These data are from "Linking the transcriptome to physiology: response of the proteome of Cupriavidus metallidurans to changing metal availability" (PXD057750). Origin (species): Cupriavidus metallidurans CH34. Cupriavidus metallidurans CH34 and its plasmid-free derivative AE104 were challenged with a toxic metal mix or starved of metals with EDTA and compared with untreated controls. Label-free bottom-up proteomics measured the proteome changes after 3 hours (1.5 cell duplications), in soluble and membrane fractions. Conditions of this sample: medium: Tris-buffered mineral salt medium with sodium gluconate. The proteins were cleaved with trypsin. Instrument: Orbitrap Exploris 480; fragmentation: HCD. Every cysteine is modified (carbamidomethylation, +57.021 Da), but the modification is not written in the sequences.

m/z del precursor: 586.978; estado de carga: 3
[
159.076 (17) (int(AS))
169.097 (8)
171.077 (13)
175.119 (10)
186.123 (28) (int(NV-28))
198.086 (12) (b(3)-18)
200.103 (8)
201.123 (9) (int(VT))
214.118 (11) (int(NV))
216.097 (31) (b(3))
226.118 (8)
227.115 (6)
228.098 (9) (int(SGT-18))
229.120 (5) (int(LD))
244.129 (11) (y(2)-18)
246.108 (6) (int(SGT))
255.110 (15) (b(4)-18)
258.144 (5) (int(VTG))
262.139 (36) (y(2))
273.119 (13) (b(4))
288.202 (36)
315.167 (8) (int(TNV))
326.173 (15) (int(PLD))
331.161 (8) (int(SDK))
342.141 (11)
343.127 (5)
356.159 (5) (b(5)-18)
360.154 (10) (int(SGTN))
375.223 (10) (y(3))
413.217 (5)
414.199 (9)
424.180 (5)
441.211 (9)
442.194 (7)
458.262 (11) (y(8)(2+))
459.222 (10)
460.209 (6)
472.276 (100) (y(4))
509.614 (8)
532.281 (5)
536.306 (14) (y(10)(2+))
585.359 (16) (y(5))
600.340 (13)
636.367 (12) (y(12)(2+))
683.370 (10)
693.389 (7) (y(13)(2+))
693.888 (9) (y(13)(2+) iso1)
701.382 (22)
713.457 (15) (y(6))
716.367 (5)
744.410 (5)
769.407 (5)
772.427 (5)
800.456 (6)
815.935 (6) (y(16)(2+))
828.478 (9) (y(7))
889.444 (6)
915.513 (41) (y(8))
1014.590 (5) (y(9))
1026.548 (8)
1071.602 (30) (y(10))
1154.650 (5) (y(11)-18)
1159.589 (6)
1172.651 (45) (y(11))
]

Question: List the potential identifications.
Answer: GASGTNVTGVSDKLPLDK
Posterior probability: 0.99

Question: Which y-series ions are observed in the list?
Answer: y2, y3, y4, y5, y6, y7, y8, y9, y10, y11, y12, y13 and y16.

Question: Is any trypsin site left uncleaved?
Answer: Count: 1. Location: after K13.

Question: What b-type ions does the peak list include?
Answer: b3 and b4.

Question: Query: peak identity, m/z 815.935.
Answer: That peak, m/z 815.935, is y(16)(2+): the last 16 residues (SGTNVTGVSDKLPLDK), charge 2+.